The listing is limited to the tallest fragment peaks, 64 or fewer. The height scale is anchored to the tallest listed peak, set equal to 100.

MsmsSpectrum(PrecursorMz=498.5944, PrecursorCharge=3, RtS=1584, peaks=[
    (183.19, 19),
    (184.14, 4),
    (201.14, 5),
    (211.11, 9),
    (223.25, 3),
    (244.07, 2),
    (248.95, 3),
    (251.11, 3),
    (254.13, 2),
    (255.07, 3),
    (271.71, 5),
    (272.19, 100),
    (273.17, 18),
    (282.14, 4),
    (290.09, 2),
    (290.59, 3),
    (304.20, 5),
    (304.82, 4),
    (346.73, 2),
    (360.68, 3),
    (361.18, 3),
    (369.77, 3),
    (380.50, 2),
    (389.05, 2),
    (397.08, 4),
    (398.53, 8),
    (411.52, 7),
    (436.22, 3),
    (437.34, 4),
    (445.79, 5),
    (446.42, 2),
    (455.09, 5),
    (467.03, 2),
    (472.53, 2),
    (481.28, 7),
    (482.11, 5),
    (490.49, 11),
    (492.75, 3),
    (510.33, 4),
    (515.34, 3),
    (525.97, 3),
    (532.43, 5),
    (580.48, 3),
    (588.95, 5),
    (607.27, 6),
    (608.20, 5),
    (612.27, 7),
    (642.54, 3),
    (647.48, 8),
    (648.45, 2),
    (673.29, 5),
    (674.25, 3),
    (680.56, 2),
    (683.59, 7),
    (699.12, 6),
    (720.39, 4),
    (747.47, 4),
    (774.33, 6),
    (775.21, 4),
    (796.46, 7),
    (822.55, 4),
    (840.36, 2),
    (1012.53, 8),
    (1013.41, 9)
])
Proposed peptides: {"PLASTHLTSAAGDPR": "almost certain"}
Modified residues: none; Molecular formula: C63H104N20O22; Calculated mass: 1492.7634 Da; Error: -1.4 ppm; Matched intensity: 42%; Bonds covered: 7 of 14; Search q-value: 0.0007; From protein: Golgi-specific brefeldin A-resistance guanine nucleotide exchange factor 1 (Gbf1, Q6DFZ1); Protein positions: 1737-1751; Protein's organism: Mus musculus; Residues whose order the peaks leave open: P1-L2, S4-H6, S9-A10, A11-D13, P14-R15
Peak annotations: 272.19 is y2, 673.29 is y7, 774.33 is y8, 211.11 is b2, 282.14 is b3, 607.27 is b6, 720.39 is b7, 360.68 is b7²⁺, 490.49 is b10²⁺, 255.07 is y2-NH3, 183.19 is a2

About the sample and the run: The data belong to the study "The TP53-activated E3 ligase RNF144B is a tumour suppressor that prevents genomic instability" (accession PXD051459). The sample was taken from Mus musculus. The sample: material: oncogene-expressing (E1A, HRas G12V) mouse embryonic fibroblasts; genotype: control shRNA (Renilla); medium: DMEM with 10% FBS. The peptides come from proteins digested with trypsin. Instrument: Orbitrap Eclipse (fragmentation by HCD). Fragment tolerance: 0.5 m/z.